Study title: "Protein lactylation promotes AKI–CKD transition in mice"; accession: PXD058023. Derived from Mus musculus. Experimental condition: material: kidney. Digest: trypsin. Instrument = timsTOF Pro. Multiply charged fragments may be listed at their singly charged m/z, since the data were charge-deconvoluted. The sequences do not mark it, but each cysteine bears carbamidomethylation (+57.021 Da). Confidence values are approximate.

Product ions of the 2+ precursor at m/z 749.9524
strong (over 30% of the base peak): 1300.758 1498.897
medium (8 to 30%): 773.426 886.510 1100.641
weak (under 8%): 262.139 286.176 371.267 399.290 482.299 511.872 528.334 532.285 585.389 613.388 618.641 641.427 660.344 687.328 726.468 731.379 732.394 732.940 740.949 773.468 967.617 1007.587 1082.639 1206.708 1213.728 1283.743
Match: VVSLK[hydroxyisobutyryl]LLQTHFK
Confidence: fairly high
Modified residues: hydroxyisobutyrylation on K5
Explained intensity: 91%
Bonds covered: 7 of 11
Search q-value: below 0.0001
From protein: SEC23-interacting protein (Sec23ip, Q6NZC7)
Taxon: Mus musculus
Residues the ladder does not order: T9-K12
Annotated peaks: precursor 1498.897, y10 1300.758, y8 1100.641, y7 886.510, y6 773.426, y5 660.344, y4 532.285, y10-NH3 1283.743, b5 613.388, y8-H2O 1082.639, int(SLK[hydroxyisobutyryl]L) 528.334, y9 1213.728, b8 967.617, precursor-H2O++ 740.949, b6 726.468, b3 286.176